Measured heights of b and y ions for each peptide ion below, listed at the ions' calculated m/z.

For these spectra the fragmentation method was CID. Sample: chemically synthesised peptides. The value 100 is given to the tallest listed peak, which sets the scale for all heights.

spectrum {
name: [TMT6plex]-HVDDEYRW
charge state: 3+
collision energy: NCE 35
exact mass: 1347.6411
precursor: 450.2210
#M/Z | INTENSITY | Annotation
291.17 | 100 | b3++
367.23 | 94 | b1
348.68 | 54 | b4++
524.26 | 47 | y3
768.33 | 42 | y5
413.20 | 36 | b5++
883.36 | 26 | y6
653.30 | 25 | y4
572.78 | 22 | b7++
581.32 | 15 | b3
466.30 | 14 | b2
361.20 | 11 | y2
205.10 | 8 | y1
491.72 | 8 | y7++
233.65 | 7 | b2++
442.18 | 6 | y6++
696.35 | 6 | b4
184.12 | 4 | b1++
384.67 | 4 | y5++
494.73 | 3 | b6++
262.63 | 2 | y3++
825.39 | 2 | b5
327.16 | 1 | y4++
}

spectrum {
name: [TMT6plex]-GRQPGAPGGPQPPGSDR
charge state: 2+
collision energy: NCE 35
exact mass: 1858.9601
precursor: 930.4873
#M/Z | INTENSITY | Annotation
843.43 | 100 | b16++
1685.86 | 82 | b16
1232.67 | 31 | b11
1289.62 | 28 | y14
628.30 | 18 | y6
1064.51 | 18 | y11
796.46 | 17 | b6
853.42 | 16 | y8
443.29 | 10 | b2
568.28 | 10 | y12++
571.35 | 9 | b3
616.84 | 7 | b11++
1007.56 | 6 | b9
1417.68 | 6 | y15
910.44 | 4 | y9
427.21 | 3 | y8++
725.43 | 3 | b5
787.40 | 3 | y16++
1135.55 | 3 | y12
1192.57 | 3 | y13
665.36 | 2 | b12++
742.40 | 2 | b14++
785.92 | 2 | b15++
893.52 | 2 | b7
950.54 | 2 | b8
1104.61 | 2 | b10
434.20 | 1 | y4
455.72 | 1 | y9++
531.25 | 1 | y5
967.46 | 1 | y10
1329.72 | 1 | b12
1570.83 | 1 | b15
}

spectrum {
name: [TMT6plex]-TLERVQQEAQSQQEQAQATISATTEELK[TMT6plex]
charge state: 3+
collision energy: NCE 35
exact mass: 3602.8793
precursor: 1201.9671
#M/Z | INTENSITY | Annotation
1107.61 | 100 | y8
1142.08 | 56 | b18++
1106.56 | 49 | b17++
1042.53 | 36 | b16++
1007.01 | 32 | b15++
1020.58 | 26 | y7
942.98 | 24 | b14++
949.54 | 23 | y6
848.49 | 15 | y5
878.46 | 11 | b13++
618.40 | 10 | y3
489.36 | 8 | y2
747.45 | 7 | y4
956.57 | 7 | b6
1160.60 | 7 | y19++
376.28 | 6 | y1
729.45 | 6 | b4
814.43 | 5 | b12++
1084.63 | 5 | b7
573.34 | 3 | b3
607.34 | 3 | b8++
706.89 | 3 | b10++
828.51 | 3 | b5
642.86 | 2 | b9++
989.02 | 2 | y16++
1053.05 | 2 | y17++
1192.60 | 2 | b19++
760.92 | 1 | y12++
1096.57 | 1 | y18++
}

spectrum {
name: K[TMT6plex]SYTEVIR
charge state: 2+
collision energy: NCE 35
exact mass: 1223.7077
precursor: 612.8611
#M/Z | INTENSITY | Annotation
838.45 | 100 | b5
937.52 | 64 | b6
387.27 | 55 | y3
1050.60 | 47 | b7
445.30 | 16 | b2
709.41 | 15 | b4
175.12 | 12 | y1
780.43 | 9 | y6
469.26 | 8 | b6++
516.31 | 8 | y4
288.20 | 6 | y2
419.73 | 5 | b5++
355.21 | 4 | b4++
867.46 | 4 | y7
525.81 | 3 | b7++
617.36 | 2 | y5
}

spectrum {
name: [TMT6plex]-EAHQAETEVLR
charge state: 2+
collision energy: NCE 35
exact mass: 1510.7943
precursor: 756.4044
#M/Z | INTENSITY | Annotation
1153.60 | 100 | y10
563.27 | 93 | b8++
617.36 | 93 | y5
1082.56 | 91 | y9
817.44 | 77 | y7
359.21 | 76 | b1
895.45 | 72 | b6
695.37 | 70 | b4
945.50 | 67 | y8
567.31 | 64 | b3
430.25 | 60 | b2
612.81 | 46 | b9++
1337.69 | 46 | b10
1125.54 | 45 | b8
387.27 | 40 | y3
448.23 | 34 | b6++
766.40 | 27 | b5
746.40 | 26 | y6
1224.61 | 26 | b9
498.75 | 18 | b7++
669.35 | 17 | b10++
541.78 | 13 | y9++
383.71 | 12 | b5++
516.31 | 8 | y4
577.30 | 8 | y10++
996.49 | 7 | b7
288.20 | 5 | y2
}